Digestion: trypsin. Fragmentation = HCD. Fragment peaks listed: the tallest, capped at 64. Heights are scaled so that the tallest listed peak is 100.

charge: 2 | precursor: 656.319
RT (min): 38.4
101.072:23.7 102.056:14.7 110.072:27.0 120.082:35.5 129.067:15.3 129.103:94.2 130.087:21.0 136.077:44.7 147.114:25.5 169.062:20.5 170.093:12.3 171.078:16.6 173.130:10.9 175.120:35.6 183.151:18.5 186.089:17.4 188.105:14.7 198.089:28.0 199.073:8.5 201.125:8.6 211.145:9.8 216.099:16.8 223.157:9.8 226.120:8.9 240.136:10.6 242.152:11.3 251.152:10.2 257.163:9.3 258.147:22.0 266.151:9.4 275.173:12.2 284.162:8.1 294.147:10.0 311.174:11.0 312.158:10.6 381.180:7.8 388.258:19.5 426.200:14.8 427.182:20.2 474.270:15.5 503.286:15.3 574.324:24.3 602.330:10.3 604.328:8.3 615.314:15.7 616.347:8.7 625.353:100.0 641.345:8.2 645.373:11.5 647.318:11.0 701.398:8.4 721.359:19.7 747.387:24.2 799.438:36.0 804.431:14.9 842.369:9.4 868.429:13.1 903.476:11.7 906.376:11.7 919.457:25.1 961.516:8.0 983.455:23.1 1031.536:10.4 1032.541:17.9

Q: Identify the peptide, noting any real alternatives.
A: QSIDFM(ox)ADLQK
ID confidence: firm, 99%

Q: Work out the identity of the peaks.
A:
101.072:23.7[a1] 102.056:14.7[?] 110.072:27.0[?] 120.082:35.5[imm(F)] 129.067:15.3[?] 129.103:94.2[y1-H2O] 130.087:21.0[y1-NH3] 136.077:44.7[?] 147.114:25.5[y1] 169.062:20.5[?] 170.093:12.3[?] 171.078:16.6[?] 173.130:10.9[?] 175.120:35.6[?] 183.151:18.5[?] 186.089:17.4[?] 188.105:14.7[a2] 198.089:28.0[b2-H2O] 199.073:8.5[b2-NH3] 201.125:8.6[?] 211.145:9.8[?] 216.099:16.8[b2] 223.157:9.8[?] 226.120:8.9[?] 240.136:10.6[?] 242.152:11.3[?] 251.152:10.2[?] 257.163:9.3[y2-H2O] 258.147:22.0[y2-NH3] 266.151:9.4[?] 275.173:12.2[y2] 284.162:8.1[?] 294.147:10.0[?] 311.174:11.0[b3-H2O] 312.158:10.6[b3-NH3] 381.180:7.8[?] 388.258:19.5[y3] 426.200:14.8[b4-H2O] 427.182:20.2[b4-NH3] 474.270:15.5[?] 503.286:15.3[y4] 574.324:24.3[y5] 602.330:10.3[?] 604.328:8.3[?] 615.314:15.7[?] 616.347:8.7[?] 625.353:100.0[?] 641.345:8.2[?] 645.373:11.5[?] 647.318:11.0[precursor-H2O++] 701.398:8.4[?] 721.359:19.7[y6] 747.387:24.2[?] 799.438:36.0[?] 804.431:14.9[y7-CH4SO] 842.369:9.4[?] 868.429:13.1[y7] 903.476:11.7[?] 906.376:11.7[b8-H2O] 919.457:25.1[y8-CH4SO] 961.516:8.0[?] 983.455:23.1[y8] 1031.536:10.4[?] 1032.541:17.9[y9-CH4SO]

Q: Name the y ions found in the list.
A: y1, y2, y3, y4, y5, y6, y7 and y8.

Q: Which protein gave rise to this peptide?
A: Bromodomain-containing protein 7 (BRD7, Q9NPI1), residues 242 to 252.

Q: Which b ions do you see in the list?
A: b2.